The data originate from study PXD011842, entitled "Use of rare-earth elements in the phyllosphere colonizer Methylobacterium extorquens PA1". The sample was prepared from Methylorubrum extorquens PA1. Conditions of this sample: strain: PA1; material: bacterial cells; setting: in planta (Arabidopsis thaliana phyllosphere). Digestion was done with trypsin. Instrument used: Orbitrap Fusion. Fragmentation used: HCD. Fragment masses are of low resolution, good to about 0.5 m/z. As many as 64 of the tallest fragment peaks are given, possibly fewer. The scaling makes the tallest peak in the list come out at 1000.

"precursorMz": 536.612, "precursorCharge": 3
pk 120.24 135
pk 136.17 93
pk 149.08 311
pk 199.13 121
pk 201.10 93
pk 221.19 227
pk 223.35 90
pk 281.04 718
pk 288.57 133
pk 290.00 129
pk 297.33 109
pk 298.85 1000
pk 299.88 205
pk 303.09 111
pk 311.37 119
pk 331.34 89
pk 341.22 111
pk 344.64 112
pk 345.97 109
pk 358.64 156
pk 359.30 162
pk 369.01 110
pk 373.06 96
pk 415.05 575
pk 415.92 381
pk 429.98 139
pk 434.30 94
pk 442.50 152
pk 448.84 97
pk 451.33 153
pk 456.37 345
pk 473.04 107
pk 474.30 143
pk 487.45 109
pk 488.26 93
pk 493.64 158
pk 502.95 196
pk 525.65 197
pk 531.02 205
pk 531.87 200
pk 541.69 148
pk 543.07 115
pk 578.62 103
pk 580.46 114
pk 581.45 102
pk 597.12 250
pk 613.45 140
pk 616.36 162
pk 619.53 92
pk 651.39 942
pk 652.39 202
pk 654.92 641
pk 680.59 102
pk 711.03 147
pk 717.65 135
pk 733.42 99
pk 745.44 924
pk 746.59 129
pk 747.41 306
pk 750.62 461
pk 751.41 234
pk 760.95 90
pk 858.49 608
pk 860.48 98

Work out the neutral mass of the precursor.
Neutral mass: 1606.814 Da; formula: (m/z − 1.00728) × 3.

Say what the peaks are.
y3 at 451.33, y4 at 580.46, y5 at 651.39, y6 at 750.62, b4 at 456.37, b5 at 616.36, b6 at 745.44, b7 at 858.49, b7^2 at 429.98, b12^2 at 717.65, y3-NH3 at 434.30, precursor-H2O^3 at 531.02, immonium Y at 136.17, y5 isotope at 652.39, b6 isotope at 746.59

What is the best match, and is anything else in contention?
DRAIC[Carbamidomethyl]EIVAEYLR
Reliability: very high
Runners-up: none